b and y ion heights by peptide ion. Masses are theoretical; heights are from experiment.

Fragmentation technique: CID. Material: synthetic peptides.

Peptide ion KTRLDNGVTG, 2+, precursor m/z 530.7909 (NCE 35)
177.087;14 y2, 276.155;2 y3, 307.685;1 b5^2+, 364.706;3 b6^2+
386.251;6 b3, 393.217;5 b7^2+, 416.220;2 y8^2+, 442.751;100 b8^2+
447.220;9 y5, 493.275;57 b9^2+, 499.335;9 b4, 614.362;21 b5
728.405;4 b6, 785.426;8 b7, 884.495;37 b8, 932.480;7 y9

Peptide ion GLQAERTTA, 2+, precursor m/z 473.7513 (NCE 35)
171.113;9 b2, 191.103;8 y2, 292.150;3 y3, 299.171;22 b3
370.208;13 b4, 378.704;2 b7^2+, 388.698;78 y7^2+, 429.227;100 b8^2+
445.241;4 y8^2+, 448.251;17 y4, 499.251;8 b5, 577.294;27 y5
648.331;64 y6, 655.352;9 b6, 756.400;14 b7, 776.390;12 y7
857.448;3 b8

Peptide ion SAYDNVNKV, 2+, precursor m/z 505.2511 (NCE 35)
159.076;12 b2, 246.181;15 y2, 322.140;12 b3, 360.224;26 y3
426.217;100 y7^2+, 437.167;27 b4, 446.712;69 b8^2+, 459.293;10 y4
461.735;3 y8^2+, 551.210;8 b5, 573.336;15 y5, 650.278;20 b6
688.362;37 y6, 764.321;22 b7, 851.426;62 y7, 892.416;32 b8

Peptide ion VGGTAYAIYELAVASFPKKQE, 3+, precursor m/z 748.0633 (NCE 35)
315.166;1 b4, 386.203;3 b5, 532.309;3 y4, 549.267;3 b6
609.348;3 y11^2+, 620.304;1 b7, 629.362;4 y5, 673.869;4 y12^2+
755.401;9 y13^2+, 811.943;25 y14^2+, 847.462;65 y15^2+, 863.462;3 y7
928.993;100 y16^2+, 934.499;3 y8, 964.512;43 y17^2+, 1015.036;7 y18^2+
1043.546;23 y19^2+, 1072.057;29 y20^2+

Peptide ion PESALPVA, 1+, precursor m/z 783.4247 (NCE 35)
227.103;6 b2, 286.176;10 y3, 314.135;13 b3, 385.172;11 b4
399.260;5 y4, 470.297;51 y5, 498.256;100 b5, 595.309;6 b6
694.377;34 b7

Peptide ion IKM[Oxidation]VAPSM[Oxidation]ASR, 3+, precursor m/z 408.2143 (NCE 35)
240.615;2 y4^2+, 242.186;5 b2, 262.151;4 y2, 280.167;17 b5^2+
328.694;5 b6^2+, 333.188;100 y3, 368.176;28 y7^2+, 372.210;7 b7^2+
389.222;4 b3, 445.727;13 b8^2+, 480.223;7 y4, 481.246;5 b9^2+
488.290;13 b4, 491.228;6 y9^2+, 555.276;6 y10^2+, 559.327;37 b5
567.255;11 y5, 664.308;24 y6, 743.412;1 b7

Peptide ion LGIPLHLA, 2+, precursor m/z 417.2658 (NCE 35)
171.113;3 b2, 203.139;1 y2, 275.671;4 y5^2+, 284.197;27 b3
332.213;14 y6^2+, 340.198;2 y3, 360.724;3 y7^2+, 372.742;4 b7^2+
453.282;1 y4, 550.335;100 y5, 631.393;1 b6, 663.419;5 y6
720.440;4 y7

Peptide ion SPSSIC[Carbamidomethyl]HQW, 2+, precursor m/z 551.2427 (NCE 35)
185.092;20 b2, 205.097;19 y1, 272.124;9 b3, 315.626;26 y4^2+
333.156;16 y2, 359.156;9 b4, 372.168;3 y5^2+, 385.169;5 b7^2+
415.684;8 y6^2+, 449.198;49 b8^2+, 459.200;39 y7^2+, 470.215;33 y3
472.240;28 b5, 507.727;71 y8^2+, 630.245;100 y4, 632.271;16 b6
743.329;35 y5, 769.330;30 b7, 830.361;35 y6, 897.388;31 b8
917.393;45 y7

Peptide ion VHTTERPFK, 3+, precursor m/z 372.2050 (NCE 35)
147.113;6 y1, 220.119;14 b4^2+, 237.135;41 b2, 274.171;7 y4^2+
294.181;4 y2, 338.182;4 b3, 362.690;11 b6^2+, 389.216;7 y6^2+
391.234;6 y3, 411.217;1 b7^2+, 439.740;100 y7^2+, 484.751;25 b8^2+
508.270;46 y8^2+, 547.335;1 y4, 568.273;1 b5, 676.378;4 y5

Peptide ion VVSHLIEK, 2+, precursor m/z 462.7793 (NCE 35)
147.113;2 y1, 199.144;13 b2, 276.155;2 y2, 286.176;2 b3
320.195;2 y5^2+, 363.711;40 y6^2+, 389.239;4 y3, 413.245;19 y7^2+
423.235;2 b4, 502.324;5 y4, 536.319;4 b5, 639.382;8 y5
649.403;5 b6, 726.414;100 y6, 778.446;10 b7, 825.483;5 y7

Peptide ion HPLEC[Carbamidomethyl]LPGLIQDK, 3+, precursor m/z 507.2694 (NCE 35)
262.140;3 y2, 319.142;5 b5^2+, 375.684;26 b6^2+, 385.724;100 y7^2+
390.198;3 y3, 424.210;3 b7^2+, 442.266;2 y8^2+, 452.721;4 b8^2+
477.246;4 b4, 565.805;5 b10^2+, 616.366;3 y5, 629.834;1 b11^2+
637.276;25 b5, 673.388;5 y6, 687.348;1 b12^2+, 750.360;36 b6
770.441;54 y7, 904.435;2 b8

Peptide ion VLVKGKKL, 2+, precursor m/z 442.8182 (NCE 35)
132.102;2 y1, 213.160;29 b2, 220.665;1 b4^2+, 260.197;18 y2
287.208;2 y5^2+, 312.228;10 b3, 313.223;3 b6^2+, 336.742;29 y6^2+
377.271;100 b7^2+, 388.292;4 y3, 393.284;26 y7^2+, 497.345;2 b5
573.408;24 y5, 625.440;22 b6, 672.477;49 y6, 753.535;4 b7
785.561;2 y7

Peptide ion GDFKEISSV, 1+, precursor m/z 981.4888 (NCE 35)
320.124;1 b3, 405.234;6 y4, 448.219;8 b4, 534.277;2 y5
577.262;27 b5, 662.372;15 y6, 690.346;100 b6, 777.378;52 b7
809.440;88 y7, 864.410;52 b8